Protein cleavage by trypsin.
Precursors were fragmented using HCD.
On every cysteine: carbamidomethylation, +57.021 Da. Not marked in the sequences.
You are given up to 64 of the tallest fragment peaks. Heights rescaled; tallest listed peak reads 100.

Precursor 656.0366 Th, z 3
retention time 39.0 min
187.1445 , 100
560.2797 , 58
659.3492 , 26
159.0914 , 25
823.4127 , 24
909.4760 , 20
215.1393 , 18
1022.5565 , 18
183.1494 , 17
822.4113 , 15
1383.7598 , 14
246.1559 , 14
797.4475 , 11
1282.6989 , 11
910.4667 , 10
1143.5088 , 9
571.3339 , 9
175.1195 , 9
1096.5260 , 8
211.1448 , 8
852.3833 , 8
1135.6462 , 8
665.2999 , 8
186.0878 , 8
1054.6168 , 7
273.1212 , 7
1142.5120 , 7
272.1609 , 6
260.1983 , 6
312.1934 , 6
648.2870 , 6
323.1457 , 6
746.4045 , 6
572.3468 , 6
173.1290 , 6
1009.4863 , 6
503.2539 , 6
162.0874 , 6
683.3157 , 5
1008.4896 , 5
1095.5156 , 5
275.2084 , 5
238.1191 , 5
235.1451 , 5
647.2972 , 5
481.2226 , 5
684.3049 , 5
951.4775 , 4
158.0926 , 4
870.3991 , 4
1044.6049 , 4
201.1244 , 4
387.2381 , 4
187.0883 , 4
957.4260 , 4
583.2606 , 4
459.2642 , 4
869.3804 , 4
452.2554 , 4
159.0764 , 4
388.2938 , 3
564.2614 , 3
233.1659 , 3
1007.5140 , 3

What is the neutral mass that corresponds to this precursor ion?
From (m/z − 1.00728) × 3 we get 1965.088 Da.

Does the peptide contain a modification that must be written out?
No modifications to list.

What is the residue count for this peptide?
Residues: 17.

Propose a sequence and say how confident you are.
TLGTPITFLIYNEDIKK
Est. probability: 99%

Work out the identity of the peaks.
a2 (187.1445); b2 (215.1393); b3 (272.1609); y2 (275.2084); int(TPI) (312.1934); y3 (388.2938); b5-H2O (452.2554); int(PITF) (459.2642); int(PITFL) (572.3468); y6 (746.4045); y13²⁺ (797.4475); y7 (909.4760); y8 (1022.5565); y9 (1135.6462); y10 (1282.6989); y11 (1383.7598)
Apparently also in the isolation window: NAHSATTWSGQYVGGAEAR/3 at m/z 654.98, with y1 (175.1195); b2 (186.0878); y2 (246.1559); b3 (323.1457); y6 (560.2797); y7 (659.3492); b7 (683.3157); y8 (822.4113)